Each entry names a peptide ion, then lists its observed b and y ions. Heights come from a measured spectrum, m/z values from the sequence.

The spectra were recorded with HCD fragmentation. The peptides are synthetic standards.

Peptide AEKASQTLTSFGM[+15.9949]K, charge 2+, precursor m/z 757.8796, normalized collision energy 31
147.113(19) y1
201.087(19) b2
294.148(14) y2
329.182(24) b3
351.170(33) y3
400.219(76) b4
487.251(19) b5
498.238(19) y4
585.270(33) y5
615.310(14) b6
657.840(100) y12²⁺
686.318(33) y6
716.357(10) b7
829.441(10) b8
900.450(33) y8
930.489(10) b9
1017.521(5) b10
1028.508(19) y9
1115.540(57) y10
1186.577(48) y11
1314.672(10) y12

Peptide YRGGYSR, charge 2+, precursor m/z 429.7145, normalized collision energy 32
175.119(52) y1
262.151(5) y2
320.172(10) b2
348.183(12) y6²⁺
377.193(3) b3
425.214(3) y3
434.215(10) b4
482.236(9) y4
539.257(100) y5
597.278(24) b5
684.310(16) b6

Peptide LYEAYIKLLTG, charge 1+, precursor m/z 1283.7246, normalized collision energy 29
277.155(12) b2
406.197(8) b3
477.234(29) b4
531.350(29) y5
640.298(57) b5
644.434(11) y6
753.382(48) b6
881.477(16) b7
994.561(100) b8
1107.645(71) b9
1208.693(21) b10

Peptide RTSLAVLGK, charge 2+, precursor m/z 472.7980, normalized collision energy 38
147.113(32) y1
204.134(73) y2
258.156(1) b2
265.158(2) b5²⁺
317.218(20) y3
345.188(3) b3
416.287(2) y4
458.272(19) b4
529.309(100) b5
628.378(91) b6
741.462(16) b7
798.483(11) b8

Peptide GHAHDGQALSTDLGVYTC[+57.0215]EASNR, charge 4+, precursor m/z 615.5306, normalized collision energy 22
175.119(2) y1
352.149(3) b7²⁺
368.656(8) y6²⁺
376.194(14) y3
387.668(11) b8²⁺
419.180(15) y7²⁺
444.210(15) b9²⁺
447.231(19) y4
454.213(7) b14³⁺
487.236(7) b15³⁺
487.726(9) b10²⁺
500.711(26) y8²⁺
541.590(7) b16³⁺
550.245(7) y9²⁺
575.273(9) b17³⁺
576.274(19) y5
595.763(15) b12²⁺
652.305(12) b13²⁺
680.816(100) b14²⁺
730.350(89) b15²⁺
736.304(36) y6
774.328(7) b8
811.882(22) b16²⁺
837.352(41) y7
862.405(10) b17²⁺
1000.415(28) y8
1006.942(4) b19²⁺

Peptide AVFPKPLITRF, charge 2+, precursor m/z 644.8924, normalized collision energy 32
166.086(6) y1
171.113(20) b2
318.181(4) b3
373.732(10) y6²⁺
423.235(2) y3
437.779(11) y7²⁺
486.305(22) y8²⁺
536.319(4) y4
559.840(34) y9²⁺
609.374(1) y10²⁺
649.403(3) y5
746.456(100) y6
874.551(11) y7
971.604(67) y8
1118.672(9) y9

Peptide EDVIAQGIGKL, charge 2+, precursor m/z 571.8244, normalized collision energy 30
132.102(35) y1
245.077(57) b2
260.197(14) y2
308.195(4) y6²⁺
317.218(33) y3
344.145(45) b3
430.302(7) y4
449.790(4) y9²⁺
457.229(5) b4
487.324(41) y5
528.266(6) b5
615.382(15) y6
686.420(100) y7
799.504(45) y8
898.572(11) y9

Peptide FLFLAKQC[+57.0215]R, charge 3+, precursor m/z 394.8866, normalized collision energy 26
175.119(3) y1
261.160(33) b2
296.155(8) y4²⁺
331.674(27) y5²⁺
335.150(4) y2
388.216(34) y6²⁺
408.228(1) b3
461.750(100) y7²⁺
463.208(23) y3
518.292(30) y8²⁺
591.303(22) y4
662.340(63) y5
775.424(15) y6

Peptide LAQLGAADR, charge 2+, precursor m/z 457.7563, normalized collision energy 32
175.119(19) y1
185.128(19) b2
245.124(3) y5²⁺
290.146(4) y2
313.187(30) b3
361.183(16) y3
365.696(1) y7²⁺
426.271(2) b4
432.220(9) y4
489.242(100) y5
602.326(62) y6
730.384(28) y7
801.421(18) y8

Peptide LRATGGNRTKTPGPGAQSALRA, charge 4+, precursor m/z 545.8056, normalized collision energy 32
246.156(6) y2
259.158(1) y5²⁺
270.192(3) b2
323.188(4) y6²⁺
359.240(15) y3
386.223(3) b11³⁺
413.736(4) b8²⁺
418.574(8) b12³⁺
430.277(29) y4
435.743(38) y9²⁺
437.581(18) b13³⁺
464.254(8) y10²⁺
469.932(12) b14³⁺
488.939(12) b15³⁺
499.299(3) b5
504.286(4) y15³⁺
512.618(42) b16³⁺
512.780(17) y11²⁺
517.309(100) y5
528.307(22) b10²⁺
542.301(8) y16³⁺
555.304(39) b17³⁺
556.320(6) b6
578.831(15) b11²⁺
584.315(8) b18³⁺
607.994(3) b19³⁺
627.352(7) y13²⁺
637.677(4) y20³⁺
645.368(46) y6
655.868(75) b13²⁺
716.405(17) y7
732.905(14) b15²⁺
768.424(22) b16²⁺
773.426(33) y8
832.453(4) b17²⁺
870.479(8) y9
927.512(7) b9

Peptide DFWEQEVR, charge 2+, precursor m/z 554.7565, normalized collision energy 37
175.119(22) y1
263.103(7) b2
274.187(38) y2
403.230(13) y3
449.182(3) b3
497.243(1) y7²⁺
531.289(57) y4
578.225(1) b4
660.331(100) y5
846.410(82) y6